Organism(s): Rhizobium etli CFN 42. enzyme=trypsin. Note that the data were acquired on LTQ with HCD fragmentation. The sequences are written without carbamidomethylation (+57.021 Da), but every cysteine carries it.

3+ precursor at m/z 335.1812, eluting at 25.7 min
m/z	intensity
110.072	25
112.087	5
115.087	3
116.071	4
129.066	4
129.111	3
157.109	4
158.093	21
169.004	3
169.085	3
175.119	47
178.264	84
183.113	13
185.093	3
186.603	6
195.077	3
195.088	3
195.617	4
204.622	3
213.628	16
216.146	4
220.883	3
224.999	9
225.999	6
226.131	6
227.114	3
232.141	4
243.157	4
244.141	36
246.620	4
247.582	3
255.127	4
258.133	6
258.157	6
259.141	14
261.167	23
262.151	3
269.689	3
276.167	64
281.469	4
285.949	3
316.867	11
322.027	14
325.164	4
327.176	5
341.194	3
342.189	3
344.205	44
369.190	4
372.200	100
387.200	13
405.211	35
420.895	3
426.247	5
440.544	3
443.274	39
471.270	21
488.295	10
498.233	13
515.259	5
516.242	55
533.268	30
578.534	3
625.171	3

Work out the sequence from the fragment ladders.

With m/z 335.1812 and charge 3+, the precursor has a neutral mass of 1002.522 Da.

Starting from water plus a proton (19.018), the y series reads from the C-terminus:
y1 175.119: +156.101 = R
y2 276.167: +101.048 = T
y3 405.211: +129.044 = E
y4 533.268: +128.057 = Q
From the last y ion to the whole peptide (MH+): 470.26 = a gap that this step does not resolve

b fragments, read from the N-terminus, starting with one proton (1.007):
b2 244.141: +243.134 = a gap consistent with D + K, or R + S
b3 372.200: +128.059 = Q
b4 471.270: +99.070 = V

Reading, N- to C-terminus: [gap 243.134]QVQETR (unresolved stretches are given as masses).

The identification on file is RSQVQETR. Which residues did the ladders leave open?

243.134: RS, 243.133 by calculation
Calculated mass 1002.521 Da; observed 1002.522 Da.

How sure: secure
Labelled peaks: 112.087 [imm R-NH3], 157.109 [y(1)-H2O], 158.093 [y(1)-NH3], 175.119 [y(1)], 186.603 [b(3)++], 216.146 [a(2)], 226.131 [b(2)-H2O], 227.114 [b(2)-NH3], 244.141 [b(2)], 258.133 [y(4)-H2O++], 258.157 [y(2)-H2O], 259.141 [y(2)-NH3], 276.167 [y(2)], 344.205 [a(3)], 372.200 [b(3)], 387.200 [y(3)-H2O], 405.211 [y(3)], 443.274 [a(4)], 471.270 [b(4)], 515.259 [y(4)-H2O], 516.242 [y(4)-NH3], 533.268 [y(4)]